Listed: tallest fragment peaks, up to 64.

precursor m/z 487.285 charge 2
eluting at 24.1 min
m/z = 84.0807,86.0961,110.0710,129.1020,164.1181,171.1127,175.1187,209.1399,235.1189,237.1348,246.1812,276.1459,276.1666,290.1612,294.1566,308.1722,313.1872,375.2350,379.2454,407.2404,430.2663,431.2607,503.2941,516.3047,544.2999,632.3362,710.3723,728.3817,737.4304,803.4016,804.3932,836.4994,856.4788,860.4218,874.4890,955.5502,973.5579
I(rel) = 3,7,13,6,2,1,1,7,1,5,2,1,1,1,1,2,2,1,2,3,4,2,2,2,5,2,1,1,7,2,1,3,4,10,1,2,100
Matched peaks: 246.1812: y2 +KV; 430.2663: y4 +PS; 737.4304: y7 +GIH; 836.4994: y8 +V; 237.1348: b2 +HV; 294.1566: b3 +G; 407.2404: b4 +I; 544.2999: b5 +H; 728.3817: b7 +PS; 856.4788: b8 +K; 276.1459: b3-H2O; 710.3723: b7-H2O; 209.1399: a2; 379.2454: a4; 516.3047: a5; 973.5579: prec; 308.1722: int(GIH); 313.1872: int(PSK); 84.0807: immonium K-NH3; 86.0961: immonium L/I; 110.0710: immonium H
ID: HVGIHPSKV
How sure: almost certain
Matched intensity: 83% | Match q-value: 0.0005 | Stretches of unproven order: P6-S7

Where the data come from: Taxonomy: Homo sapiens. The samples were not digested with a protease. The measurements were made on Orbitrap Fusion.